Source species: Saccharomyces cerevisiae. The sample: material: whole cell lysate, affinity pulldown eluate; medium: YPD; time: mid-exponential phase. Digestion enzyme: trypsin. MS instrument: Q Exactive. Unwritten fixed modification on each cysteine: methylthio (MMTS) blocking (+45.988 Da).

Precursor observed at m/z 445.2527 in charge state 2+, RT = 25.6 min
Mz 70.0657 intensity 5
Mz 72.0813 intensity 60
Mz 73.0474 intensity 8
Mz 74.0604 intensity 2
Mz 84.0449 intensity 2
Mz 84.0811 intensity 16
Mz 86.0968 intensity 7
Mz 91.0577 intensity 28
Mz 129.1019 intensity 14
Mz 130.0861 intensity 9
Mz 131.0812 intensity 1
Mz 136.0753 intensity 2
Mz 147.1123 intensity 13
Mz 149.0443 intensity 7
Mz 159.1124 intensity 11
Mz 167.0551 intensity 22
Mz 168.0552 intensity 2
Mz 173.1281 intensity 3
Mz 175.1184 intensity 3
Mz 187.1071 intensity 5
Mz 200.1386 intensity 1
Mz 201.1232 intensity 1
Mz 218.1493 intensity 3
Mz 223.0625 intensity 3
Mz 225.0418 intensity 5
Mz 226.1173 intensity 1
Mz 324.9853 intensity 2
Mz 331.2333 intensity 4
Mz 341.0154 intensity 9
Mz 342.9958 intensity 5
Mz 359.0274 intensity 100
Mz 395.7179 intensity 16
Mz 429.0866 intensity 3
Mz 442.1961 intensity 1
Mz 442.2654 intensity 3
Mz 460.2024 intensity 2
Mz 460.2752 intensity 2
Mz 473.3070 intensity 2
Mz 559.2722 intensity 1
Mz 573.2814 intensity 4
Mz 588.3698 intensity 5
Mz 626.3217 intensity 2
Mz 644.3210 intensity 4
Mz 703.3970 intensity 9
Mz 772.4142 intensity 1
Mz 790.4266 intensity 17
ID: VSDKELAK [0.99]
Modified residues: none; Mass error: -0.9 ppm; Explained intensity: 48%; Observed mass: 888.491 Da
Identified fragments:
- immonium V, 72.0813
- immonium E-H2O, 84.0449
- immonium K-NH3, 84.0811
- immonium L/I, 86.0968
- y1-H2O, 129.1019
- y1-NH3, 130.0861
- y1, 147.1123
- a2, 159.1124
- b2, 187.1071
- y2-H2O, 200.1386
- y2-NH3, 201.1232
- y2, 218.1493
- y3, 331.2333
- y7 2+, 395.7179
- y4-H2O, 442.2654
- internal SDKE, 460.2024
- y4, 460.2752
- b5, 559.2722
- y5, 588.3698
- y6, 703.3970
- y7-H2O, 772.4142
- y7, 790.4266